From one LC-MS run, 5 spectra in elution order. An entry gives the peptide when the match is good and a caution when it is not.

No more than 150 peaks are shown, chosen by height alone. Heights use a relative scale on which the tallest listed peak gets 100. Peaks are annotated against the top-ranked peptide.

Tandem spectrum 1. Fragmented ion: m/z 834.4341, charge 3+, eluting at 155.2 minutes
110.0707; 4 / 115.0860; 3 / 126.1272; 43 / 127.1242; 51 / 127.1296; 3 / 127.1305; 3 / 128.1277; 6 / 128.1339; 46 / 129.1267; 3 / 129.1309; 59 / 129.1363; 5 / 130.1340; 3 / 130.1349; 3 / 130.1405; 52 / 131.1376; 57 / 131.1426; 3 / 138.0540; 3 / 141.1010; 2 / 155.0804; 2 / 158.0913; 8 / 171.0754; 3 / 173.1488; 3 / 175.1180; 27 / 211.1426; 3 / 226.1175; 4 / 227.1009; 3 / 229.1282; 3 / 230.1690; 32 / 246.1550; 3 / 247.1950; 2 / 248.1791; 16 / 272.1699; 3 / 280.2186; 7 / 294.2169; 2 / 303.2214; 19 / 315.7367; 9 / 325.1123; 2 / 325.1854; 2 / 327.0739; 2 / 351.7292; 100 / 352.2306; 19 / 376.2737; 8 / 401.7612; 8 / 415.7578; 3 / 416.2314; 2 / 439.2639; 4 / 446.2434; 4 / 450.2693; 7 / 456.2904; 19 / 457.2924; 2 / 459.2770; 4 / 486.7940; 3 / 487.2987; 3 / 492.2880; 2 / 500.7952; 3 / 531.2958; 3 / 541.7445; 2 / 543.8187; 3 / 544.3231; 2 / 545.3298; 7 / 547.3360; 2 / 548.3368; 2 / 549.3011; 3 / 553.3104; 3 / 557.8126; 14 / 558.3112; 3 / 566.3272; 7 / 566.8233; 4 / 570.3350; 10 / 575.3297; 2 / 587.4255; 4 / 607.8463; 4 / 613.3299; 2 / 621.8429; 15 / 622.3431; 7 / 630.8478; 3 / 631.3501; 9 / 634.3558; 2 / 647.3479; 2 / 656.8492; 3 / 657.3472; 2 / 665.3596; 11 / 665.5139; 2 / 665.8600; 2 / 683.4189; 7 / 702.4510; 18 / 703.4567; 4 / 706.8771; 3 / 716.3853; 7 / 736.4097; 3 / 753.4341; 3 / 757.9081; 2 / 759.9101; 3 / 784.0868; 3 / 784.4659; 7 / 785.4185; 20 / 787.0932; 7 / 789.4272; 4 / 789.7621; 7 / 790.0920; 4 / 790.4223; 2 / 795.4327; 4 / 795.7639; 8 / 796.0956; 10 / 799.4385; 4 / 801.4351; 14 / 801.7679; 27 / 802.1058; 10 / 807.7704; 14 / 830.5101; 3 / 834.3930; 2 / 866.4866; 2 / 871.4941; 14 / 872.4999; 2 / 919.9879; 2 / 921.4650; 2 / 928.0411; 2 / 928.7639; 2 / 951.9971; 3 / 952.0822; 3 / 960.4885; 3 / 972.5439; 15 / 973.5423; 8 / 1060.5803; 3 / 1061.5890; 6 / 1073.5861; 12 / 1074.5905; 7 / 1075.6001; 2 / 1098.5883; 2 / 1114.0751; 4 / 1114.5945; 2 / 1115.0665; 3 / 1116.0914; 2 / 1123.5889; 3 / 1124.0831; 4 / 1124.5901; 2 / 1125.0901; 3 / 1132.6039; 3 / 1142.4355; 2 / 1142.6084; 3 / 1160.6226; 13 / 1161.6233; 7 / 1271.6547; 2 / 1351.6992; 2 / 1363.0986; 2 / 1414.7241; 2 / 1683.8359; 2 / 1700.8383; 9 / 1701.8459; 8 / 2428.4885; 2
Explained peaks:
ion	m/z
y1	175.1180
y2	246.1550
y4	456.2904
y5	570.3350
y6	683.4189
y7	784.4659
y8	871.4941
y9	972.5439
y10	1073.5861
y11	1160.6226
b1	587.4255
b1++	294.2169
b2	702.4510
b2++	351.7292
b4	830.5101
b4++	415.7578
y1-NH3	158.0913
y2-NH3	229.1282
y4-NH3	439.2639
y5-NH3	553.3104
y11-H2O	1142.6084
y12-NH3	1271.6547
y17-H3PO4	1700.8383
b5-H3PO4++	450.2693
b6-H3PO4++	500.7952
b7-H3PO4++	557.8126
b8-H3PO4++	621.8429
b9-H3PO4++	665.3596
b18-H3PO4++	1114.5945
parent-H3PO4+++	801.4351
int PL	211.1426
int LNP	325.1854
intact tag	230.1690
reporter	126.1272
reporter	127.1242
reporter	127.1296
reporter	127.1305
reporter	128.1277
reporter	128.1339
reporter	129.1267
reporter	129.1309
reporter	129.1363
reporter	130.1340
reporter	130.1349
reporter	130.1405
reporter	131.1376
reporter	131.1426
b2++ isotope	352.2306
y4 isotope	457.2924
b7-H3PO4++ isotope	558.3112
b8-H3PO4++ isotope	622.3431
b9-H3PO4++ isotope	665.8600
b2 isotope	703.4567
parent-H3PO4+++ isotope	801.7679
parent-H3PO4+++ 2nd isotope	802.1058
y8 isotope	872.4999
y9 isotope	973.5423
y10 isotope	1074.5905
y10 2nd isotope	1075.6001
y11 isotope	1161.6233
y17-H3PO4 isotope	1701.8459
Proposed peptide: (tmt)-K(tmt)DGAS(ph)TNQSTTSTLNPLAR as its M+1 isotope (confidence 80%); else (tmt)-K(tmt)DGAST(ph)NQSTTSTLNPLAR as its M+1 isotope (confidence 20%)
The site of the modification is ambiguous.

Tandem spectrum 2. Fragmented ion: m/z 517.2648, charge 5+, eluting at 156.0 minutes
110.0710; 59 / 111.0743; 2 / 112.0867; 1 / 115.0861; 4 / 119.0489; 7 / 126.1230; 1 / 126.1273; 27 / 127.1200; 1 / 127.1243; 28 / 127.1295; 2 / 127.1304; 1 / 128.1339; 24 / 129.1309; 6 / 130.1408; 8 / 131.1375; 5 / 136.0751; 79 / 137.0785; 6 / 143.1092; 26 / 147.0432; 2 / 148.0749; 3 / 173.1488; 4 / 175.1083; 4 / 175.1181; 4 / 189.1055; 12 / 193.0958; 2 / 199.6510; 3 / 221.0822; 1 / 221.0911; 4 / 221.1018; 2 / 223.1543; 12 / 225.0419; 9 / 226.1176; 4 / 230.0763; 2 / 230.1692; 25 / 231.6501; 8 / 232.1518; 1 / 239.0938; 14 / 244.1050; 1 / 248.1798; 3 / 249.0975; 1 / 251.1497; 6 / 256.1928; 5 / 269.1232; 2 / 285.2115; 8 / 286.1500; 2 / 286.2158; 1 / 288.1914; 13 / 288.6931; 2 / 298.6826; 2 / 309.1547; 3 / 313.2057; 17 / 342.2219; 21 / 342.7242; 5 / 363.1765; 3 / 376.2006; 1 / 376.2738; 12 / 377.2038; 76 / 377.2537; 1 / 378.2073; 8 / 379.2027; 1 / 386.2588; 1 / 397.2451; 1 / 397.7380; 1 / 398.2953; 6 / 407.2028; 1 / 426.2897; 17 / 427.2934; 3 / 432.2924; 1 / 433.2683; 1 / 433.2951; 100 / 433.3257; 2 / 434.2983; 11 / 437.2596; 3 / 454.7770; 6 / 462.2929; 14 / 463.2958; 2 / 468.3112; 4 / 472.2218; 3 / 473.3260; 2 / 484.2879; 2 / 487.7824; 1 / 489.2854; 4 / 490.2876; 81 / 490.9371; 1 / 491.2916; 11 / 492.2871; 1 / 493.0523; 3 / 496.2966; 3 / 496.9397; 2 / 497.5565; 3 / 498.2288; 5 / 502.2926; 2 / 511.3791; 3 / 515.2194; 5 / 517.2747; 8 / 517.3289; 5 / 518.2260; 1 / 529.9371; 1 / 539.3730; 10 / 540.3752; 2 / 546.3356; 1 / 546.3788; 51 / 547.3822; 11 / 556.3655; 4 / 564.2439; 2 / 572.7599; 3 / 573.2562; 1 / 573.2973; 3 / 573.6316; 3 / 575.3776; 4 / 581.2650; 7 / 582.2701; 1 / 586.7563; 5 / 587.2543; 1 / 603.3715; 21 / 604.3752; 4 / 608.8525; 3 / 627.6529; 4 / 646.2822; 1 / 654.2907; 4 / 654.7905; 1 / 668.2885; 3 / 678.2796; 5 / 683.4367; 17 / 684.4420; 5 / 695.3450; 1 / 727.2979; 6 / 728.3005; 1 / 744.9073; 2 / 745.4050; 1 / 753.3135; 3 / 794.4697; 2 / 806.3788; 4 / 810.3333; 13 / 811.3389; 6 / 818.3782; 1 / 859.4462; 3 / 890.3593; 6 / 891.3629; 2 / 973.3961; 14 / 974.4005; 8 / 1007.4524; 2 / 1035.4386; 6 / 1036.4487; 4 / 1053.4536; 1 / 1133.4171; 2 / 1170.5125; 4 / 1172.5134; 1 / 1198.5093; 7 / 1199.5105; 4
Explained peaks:
ion	m/z
y1	376.2738
y2	433.2951
y3	546.3788
y4	683.4367
y4++	342.2219
y6++	454.7770
b1	377.2038
b2	490.2876
b3	603.3715
y5-NH3	794.4697
y5-NH3++	397.7380
y7-H3PO4++	496.2966
y11-H3PO4++	744.9073
y14-H3PO4++	859.4462
b2-CH4SO	426.2897
b3-CH4SO	539.3730
a2	462.2929
a3	575.3776
int YG-CO	193.0958
int YG	221.0911
int HI-CO	223.1543
int PQ	226.1176
int GGD	230.0763
int HI	251.1497
int ER	286.1500
int PQH	363.1765
int DERP	498.2288
imm. H	110.0710
imm. R-NH3	112.0867
imm. Y	136.0751
intact tag	230.1692
reporter	126.1230
reporter	126.1273
reporter	127.1200
reporter	127.1243
reporter	127.1295
reporter	127.1304
reporter	128.1339
reporter	129.1309
reporter	130.1408
reporter	131.1375
imm. H isotope	111.0743
imm. Y isotope	137.0785
y4++ isotope	342.7242
b1 isotope	378.2073
b2-CH4SO isotope	427.2934
y2 isotope	434.2983
a2 isotope	463.2958
b2 isotope	491.2916
b3-CH4SO isotope	540.3752
y3 isotope	547.3822
b3 isotope	604.3752
y4 isotope	684.4420
y11-H3PO4++ isotope	745.4050
Proposed peptide: (tmt)-M(ox)LIYGGDERPDT(ph)PQHIGK(tmt) as its M+1 isotope (confidence 85%)

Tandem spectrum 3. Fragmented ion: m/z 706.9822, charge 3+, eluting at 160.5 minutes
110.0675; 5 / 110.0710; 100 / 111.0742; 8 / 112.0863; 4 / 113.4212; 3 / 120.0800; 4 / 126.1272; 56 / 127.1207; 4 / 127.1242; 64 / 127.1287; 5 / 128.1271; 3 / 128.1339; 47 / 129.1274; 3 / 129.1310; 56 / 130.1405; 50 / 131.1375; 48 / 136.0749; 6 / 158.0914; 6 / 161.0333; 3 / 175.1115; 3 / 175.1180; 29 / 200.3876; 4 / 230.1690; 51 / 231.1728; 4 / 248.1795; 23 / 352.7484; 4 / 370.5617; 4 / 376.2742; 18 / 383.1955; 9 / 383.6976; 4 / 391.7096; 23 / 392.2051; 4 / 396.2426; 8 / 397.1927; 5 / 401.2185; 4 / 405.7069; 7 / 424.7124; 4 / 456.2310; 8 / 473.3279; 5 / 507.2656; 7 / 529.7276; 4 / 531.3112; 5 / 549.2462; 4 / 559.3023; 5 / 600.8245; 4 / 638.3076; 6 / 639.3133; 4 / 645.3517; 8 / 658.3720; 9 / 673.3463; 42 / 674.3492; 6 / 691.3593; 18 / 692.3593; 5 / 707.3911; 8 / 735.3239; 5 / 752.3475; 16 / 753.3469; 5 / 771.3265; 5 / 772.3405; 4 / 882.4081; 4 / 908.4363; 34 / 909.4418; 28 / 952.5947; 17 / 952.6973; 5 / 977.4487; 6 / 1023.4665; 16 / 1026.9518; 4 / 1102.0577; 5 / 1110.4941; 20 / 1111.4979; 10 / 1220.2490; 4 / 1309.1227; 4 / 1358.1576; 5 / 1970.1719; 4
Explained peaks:
ion	m/z
y1	175.1180
y4	507.2656
y5	638.3076
y6	752.3475
y8	908.4363
y9	1023.4665
y10	1110.4941
b4	691.3593
y1-NH3	158.0914
y6-NH3	735.3239
b2-H2O	396.2426
b3-H2O	559.3023
b4-H2O	673.3463
b5-H2O++	405.7069
b6-H3PO4++	456.2310
imm. H	110.0710
imm. R-NH3	112.0863
imm. F	120.0800
imm. Y	136.0749
intact tag	230.1690
reporter	126.1272
reporter	127.1207
reporter	127.1242
reporter	127.1287
reporter	128.1271
reporter	128.1339
reporter	129.1274
reporter	129.1310
reporter	130.1405
reporter	131.1375
imm. H isotope	111.0742
intact tag isotope	231.1728
y5 isotope	639.3133
b4-H2O isotope	674.3492
b4 isotope	692.3593
y6 isotope	753.3469
y8 isotope	909.4418
y10 isotope	1111.4979
Proposed peptide: (tmt)-PSYNHT(ph)SN(deam)GVNMANFR (confidence 85%)

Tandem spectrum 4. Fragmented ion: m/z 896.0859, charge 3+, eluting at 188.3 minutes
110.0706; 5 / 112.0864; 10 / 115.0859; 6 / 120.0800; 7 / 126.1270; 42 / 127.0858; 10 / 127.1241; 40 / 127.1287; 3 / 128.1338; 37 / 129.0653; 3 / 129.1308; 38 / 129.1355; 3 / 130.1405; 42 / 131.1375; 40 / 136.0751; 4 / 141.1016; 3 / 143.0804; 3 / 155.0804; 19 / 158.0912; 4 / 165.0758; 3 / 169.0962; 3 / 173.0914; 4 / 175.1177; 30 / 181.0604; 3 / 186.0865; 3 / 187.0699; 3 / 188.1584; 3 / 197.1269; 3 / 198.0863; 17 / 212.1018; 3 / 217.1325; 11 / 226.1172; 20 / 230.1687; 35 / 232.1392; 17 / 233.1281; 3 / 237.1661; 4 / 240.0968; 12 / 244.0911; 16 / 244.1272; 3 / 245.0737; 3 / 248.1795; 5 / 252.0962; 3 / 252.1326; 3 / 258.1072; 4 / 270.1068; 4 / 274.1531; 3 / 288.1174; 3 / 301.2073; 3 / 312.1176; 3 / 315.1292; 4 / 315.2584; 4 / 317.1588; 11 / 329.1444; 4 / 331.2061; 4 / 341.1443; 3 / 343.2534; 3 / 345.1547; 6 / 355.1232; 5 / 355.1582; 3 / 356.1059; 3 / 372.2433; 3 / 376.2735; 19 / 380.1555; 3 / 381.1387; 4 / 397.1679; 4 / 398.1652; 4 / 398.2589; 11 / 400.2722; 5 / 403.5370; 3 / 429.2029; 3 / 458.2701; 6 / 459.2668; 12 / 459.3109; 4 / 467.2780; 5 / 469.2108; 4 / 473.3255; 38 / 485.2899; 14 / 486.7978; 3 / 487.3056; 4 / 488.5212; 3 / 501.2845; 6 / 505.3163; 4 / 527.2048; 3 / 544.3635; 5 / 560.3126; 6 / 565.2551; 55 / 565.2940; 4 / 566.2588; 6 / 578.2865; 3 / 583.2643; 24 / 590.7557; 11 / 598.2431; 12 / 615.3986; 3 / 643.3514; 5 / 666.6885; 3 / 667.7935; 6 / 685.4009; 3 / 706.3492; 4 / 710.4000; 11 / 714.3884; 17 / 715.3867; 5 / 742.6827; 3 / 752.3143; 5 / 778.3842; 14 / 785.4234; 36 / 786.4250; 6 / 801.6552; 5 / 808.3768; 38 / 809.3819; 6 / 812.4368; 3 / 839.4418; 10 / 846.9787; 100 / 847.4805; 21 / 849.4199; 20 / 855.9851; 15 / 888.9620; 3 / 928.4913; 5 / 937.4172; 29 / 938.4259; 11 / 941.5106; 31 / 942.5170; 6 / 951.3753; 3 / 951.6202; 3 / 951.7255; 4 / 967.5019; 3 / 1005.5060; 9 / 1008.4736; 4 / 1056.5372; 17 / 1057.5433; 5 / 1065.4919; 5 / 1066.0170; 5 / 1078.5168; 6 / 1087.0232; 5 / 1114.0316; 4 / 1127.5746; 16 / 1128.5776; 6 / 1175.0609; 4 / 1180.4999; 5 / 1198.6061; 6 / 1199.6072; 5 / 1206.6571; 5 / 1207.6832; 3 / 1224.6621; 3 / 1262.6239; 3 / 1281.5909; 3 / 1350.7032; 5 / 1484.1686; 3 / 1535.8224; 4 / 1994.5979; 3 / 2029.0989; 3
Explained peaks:
ion	m/z
y1	175.1177
y2	232.1392
y3	331.2061
y5	459.2668
y6	560.3126
y8	778.3842
y9	849.4199
y11	1005.5060
y14	1262.6239
b1	397.1679
b3	583.2643
b5	808.3768
b6	937.4172
b8	1180.4999
y1-NH3	158.0912
y7-CH4SO	643.3514
y8-CH4SO	714.3884
y9-CH4SO	785.4234
y11-CH4SO	941.5106
y12-CH4SO	1056.5372
y13-CH4SO	1127.5746
y14-CH4SO	1198.6061
b2-H3PO4	398.2589
b3-H3PO4	485.2899
b3-H2O	565.2551
b5-H3PO4	710.4000
b6-H3PO4	839.4418
b7-H3PO4	967.5019
int ATA-H2O	226.1172
int ADG	244.0911
int ATA	244.1272
int AAD	258.1072
int DAT-H2O	270.1068
int DAT	288.1174
int QDA	315.1292
int AAAD	329.1444
int PQE	355.1582
int PQEQD	598.2431
imm. R-NH3	112.0864
intact tag	230.1687
reporter	126.1270
reporter	127.1241
reporter	127.1287
reporter	128.1338
reporter	129.1308
reporter	129.1355
reporter	130.1405
reporter	131.1375
b3-H2O isotope	566.2588
y8-CH4SO isotope	715.3867
y9-CH4SO isotope	786.4250
b5 isotope	809.3819
b6 isotope	938.4259
y11-CH4SO isotope	942.5170
y12-CH4SO isotope	1057.5433
y13-CH4SO isotope	1128.5776
y14-CH4SO isotope	1199.6072
Proposed peptide: (tmt)-S(ph)VSPQEQDATAAADGVAAM(ox)TGAVGR as its M+1 isotope (confidence 85%); else (tmt)-SVS(ph)PQEQDATAAADGVAAM(ox)TGAVGR as its M+1 isotope (confidence 15%)
The site of the modification is ambiguous.

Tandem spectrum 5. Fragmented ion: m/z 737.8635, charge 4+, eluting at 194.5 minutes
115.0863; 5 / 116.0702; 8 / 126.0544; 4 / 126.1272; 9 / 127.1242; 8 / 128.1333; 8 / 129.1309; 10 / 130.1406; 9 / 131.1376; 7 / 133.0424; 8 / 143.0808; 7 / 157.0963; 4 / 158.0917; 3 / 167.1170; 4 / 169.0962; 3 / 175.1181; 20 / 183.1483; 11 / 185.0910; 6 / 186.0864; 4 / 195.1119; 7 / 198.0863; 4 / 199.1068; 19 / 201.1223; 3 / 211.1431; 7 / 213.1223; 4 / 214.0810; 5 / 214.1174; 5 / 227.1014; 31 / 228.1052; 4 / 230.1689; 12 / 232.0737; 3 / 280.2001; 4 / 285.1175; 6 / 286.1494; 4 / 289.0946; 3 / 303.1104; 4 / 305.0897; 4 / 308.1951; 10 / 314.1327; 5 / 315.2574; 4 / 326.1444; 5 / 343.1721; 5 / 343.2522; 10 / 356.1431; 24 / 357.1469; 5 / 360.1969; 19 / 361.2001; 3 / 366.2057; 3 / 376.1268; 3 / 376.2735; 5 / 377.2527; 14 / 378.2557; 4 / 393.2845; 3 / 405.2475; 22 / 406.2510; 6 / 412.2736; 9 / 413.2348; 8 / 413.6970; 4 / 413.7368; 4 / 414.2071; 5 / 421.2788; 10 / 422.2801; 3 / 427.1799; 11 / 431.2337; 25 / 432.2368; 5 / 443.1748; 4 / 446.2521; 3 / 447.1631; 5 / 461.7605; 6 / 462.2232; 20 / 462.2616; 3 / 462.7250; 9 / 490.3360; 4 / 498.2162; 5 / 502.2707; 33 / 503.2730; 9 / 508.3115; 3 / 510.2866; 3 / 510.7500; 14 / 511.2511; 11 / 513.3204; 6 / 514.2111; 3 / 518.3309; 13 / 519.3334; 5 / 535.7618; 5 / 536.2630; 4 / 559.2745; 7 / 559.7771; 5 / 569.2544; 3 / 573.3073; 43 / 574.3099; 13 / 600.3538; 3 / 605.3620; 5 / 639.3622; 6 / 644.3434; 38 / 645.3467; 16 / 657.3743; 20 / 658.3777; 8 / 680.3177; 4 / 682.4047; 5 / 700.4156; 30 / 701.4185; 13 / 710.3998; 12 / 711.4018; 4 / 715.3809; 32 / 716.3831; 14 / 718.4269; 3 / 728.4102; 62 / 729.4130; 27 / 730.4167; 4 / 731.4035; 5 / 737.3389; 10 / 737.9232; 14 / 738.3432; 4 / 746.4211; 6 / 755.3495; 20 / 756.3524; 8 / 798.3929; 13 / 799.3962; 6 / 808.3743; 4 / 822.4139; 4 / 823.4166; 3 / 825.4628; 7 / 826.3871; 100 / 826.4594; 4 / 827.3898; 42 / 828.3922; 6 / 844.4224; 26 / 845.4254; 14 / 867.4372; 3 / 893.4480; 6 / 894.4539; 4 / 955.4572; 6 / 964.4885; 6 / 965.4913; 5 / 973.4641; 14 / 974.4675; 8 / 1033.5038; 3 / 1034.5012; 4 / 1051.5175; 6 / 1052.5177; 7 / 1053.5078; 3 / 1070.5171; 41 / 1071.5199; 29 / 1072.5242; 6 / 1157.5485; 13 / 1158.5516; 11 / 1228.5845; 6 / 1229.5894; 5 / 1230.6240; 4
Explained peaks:
ion	m/z
y1	175.1181
y3	360.1969
y4	431.2337
y5	502.2707
y6	573.3073
y7	644.3434
y8	715.3809
y9	844.4224
y10	973.4641
y11	1070.5171
y11++	535.7618
y12	1157.5485
y13	1228.5845
b1	343.2522
b5	755.3495
b6	826.3871
b10	1230.6240
y1-NH3	158.0917
y2-NH3	286.1494
y3-NH3	343.1721
y4-NH3	414.2071
y10-H2O	955.4572
b2-H3PO4	412.2736
b3-H3PO4	513.3204
b4-H3PO4	600.3538
b4-H2O	680.3177
b5-H3PO4	657.3743
b6-H3PO4	728.4102
b6-H2O	808.3743
b7-H3PO4	825.4628
a1	315.2574
a6	798.3929
int AA-CO	115.0863
int AA	143.0808
int SP-CO	157.0963
int PP-CO	167.1170
int AP	169.0962
int PI-CO	183.1483
int SP	185.0910
int GQ	186.0864
int PP	195.1119
int PE-CO	199.1068
int LS	201.1223
int PI	211.1431
int AAA	214.1174
int PE	227.1014
int C(cam)A	232.0737
int GC(cam)A	289.0946
int C(cam)AA	303.1104
int SGC(cam)	305.0897
int PPI	308.1951
int SPE	314.1327
int PEE	356.1431
int SGC(cam)A	376.1268
int PPPI	405.2475
int PPIL	421.2788
int PEEA	427.1799
int SPEE	443.1748
int PEEAA	498.2162
int PPILS	508.3115
int PPPIL	518.3309
int PEEAAA	569.2544
int PPPILS	605.3620
imm. C(cam)	133.0424
intact tag	230.1689
reporter	126.1272
reporter	127.1242
reporter	128.1333
reporter	129.1309
reporter	130.1406
reporter	131.1376
int PE isotope	228.1052
int PEE isotope	357.1469
y3 isotope	361.2001
int PPPI isotope	406.2510
int PPIL isotope	422.2801
y4 isotope	432.2368
y5 isotope	503.2730
int PPPIL isotope	519.3334
y11++ isotope	536.2630
y6 isotope	574.3099
y7 isotope	645.3467
b5-H3PO4 isotope	658.3777
y8 isotope	716.3831
b6-H3PO4 isotope	729.4130
b6-H3PO4 2nd isotope	730.4167
b5 isotope	756.3524
a6 isotope	799.3962
b7-H3PO4 isotope	826.4594
b6 isotope	827.3898
b6 2nd isotope	828.3922
y9 isotope	845.4254
y10 isotope	974.4675
y11 isotope	1071.5199
y11 2nd isotope	1072.5242
y12 isotope	1158.5516
y13 isotope	1229.5894
Proposed peptide: (tmt)-LS(ph)TSGAPPPILSGC(cam)AASPEEAAAAAGQR as its M+2 isotope (confidence 80%); else (tmt)-LST(ph)SGAPPPILSGC(cam)AASPEEAAAAAGQR as its M+2 isotope (confidence 10%); else (tmt)-LSTS(ph)GAPPPILSGC(cam)AASPEEAAAAAGQR as its M+2 isotope (confidence 5%)
The site of the modification is ambiguous.

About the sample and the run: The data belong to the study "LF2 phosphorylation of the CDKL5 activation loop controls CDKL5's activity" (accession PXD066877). The sample material stems from Chlamydomonas reinhardtii. Flagella proteins separated by SDS-PAGE, in-gel trypsin digestion, TMT 6-plex labelling, high-pH reversed-phase fractionation (8 fractions) or Fe-NTA phosphopeptide enrichment; nanoLC C18 on Q Exactive Plus or Orbitrap Fusion. Experimental condition: method: TMT 6-plex, Q Exactive Plus. Proteolysis: trypsin. MS2 fragmentation method: HCD.